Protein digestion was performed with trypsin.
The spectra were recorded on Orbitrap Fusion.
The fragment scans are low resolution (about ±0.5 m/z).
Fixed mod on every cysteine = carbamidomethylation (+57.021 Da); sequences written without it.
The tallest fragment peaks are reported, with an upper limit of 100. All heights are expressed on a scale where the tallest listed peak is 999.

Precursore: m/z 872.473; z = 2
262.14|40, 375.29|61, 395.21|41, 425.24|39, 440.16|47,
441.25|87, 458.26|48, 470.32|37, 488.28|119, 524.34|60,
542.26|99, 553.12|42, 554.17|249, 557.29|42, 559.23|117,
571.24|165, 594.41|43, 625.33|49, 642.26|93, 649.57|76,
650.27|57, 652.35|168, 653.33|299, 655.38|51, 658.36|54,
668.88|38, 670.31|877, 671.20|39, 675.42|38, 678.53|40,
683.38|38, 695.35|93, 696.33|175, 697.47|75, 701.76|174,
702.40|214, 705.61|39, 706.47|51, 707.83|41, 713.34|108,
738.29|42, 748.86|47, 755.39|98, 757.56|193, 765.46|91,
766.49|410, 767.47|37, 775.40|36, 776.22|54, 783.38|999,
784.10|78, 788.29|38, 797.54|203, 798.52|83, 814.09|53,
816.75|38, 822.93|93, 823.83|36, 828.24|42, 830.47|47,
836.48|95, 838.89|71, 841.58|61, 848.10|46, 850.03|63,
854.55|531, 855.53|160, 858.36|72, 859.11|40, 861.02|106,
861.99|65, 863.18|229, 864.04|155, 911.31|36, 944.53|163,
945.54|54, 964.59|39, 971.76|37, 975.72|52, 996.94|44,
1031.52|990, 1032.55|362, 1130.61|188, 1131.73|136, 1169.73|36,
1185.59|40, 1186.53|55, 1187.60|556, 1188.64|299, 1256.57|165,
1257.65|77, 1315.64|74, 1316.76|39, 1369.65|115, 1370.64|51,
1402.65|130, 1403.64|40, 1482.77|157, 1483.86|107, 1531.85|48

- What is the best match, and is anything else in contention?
  VLESQGVSFTHALISR (prob. 99%)

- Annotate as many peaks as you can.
  783.38 b8-NH3
1031.52 y9
1187.60 y11
766.49 y14++
1032.55 y9 iso1
1188.64 y11 iso1
797.54 y7
757.56 y14-H2O++
1130.61 y10
696.33 y6 or b7-NH3
701.76 y13++
1256.57 b12
944.53 y8
1482.77 b14
1131.73 y10 iso1
1402.65 y13
488.28 y4
559.23 y5
1369.65 b13
713.34 b7
1483.86 b14 iso1
542.26 y5-NH3
822.93 y15++
695.35 b7-H2O
798.52 y7 iso1
1257.65 b12 iso1
1315.64 y12
375.29 y3
658.36 y12++
945.54 y8 iso1
1370.64 b13 iso1
1531.85 y14
594.41 y11++
557.29 b5
262.14 y2
1185.59 b11
1403.64 y13 iso1
1316.76 y12 iso1
470.32 y4-H2O

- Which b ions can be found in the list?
  b5, b7, b11, b12, b13 and b14.

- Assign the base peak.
  The m/z 783.38 peak is b8-NH3, meaning the first 8 residues (VLESQGVS), charge 1+ after loss of ammonia.

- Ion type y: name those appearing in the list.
  y2, y3, y4, y5, y7, y8, y9, y10, y11, y12, y13, y14 and y15.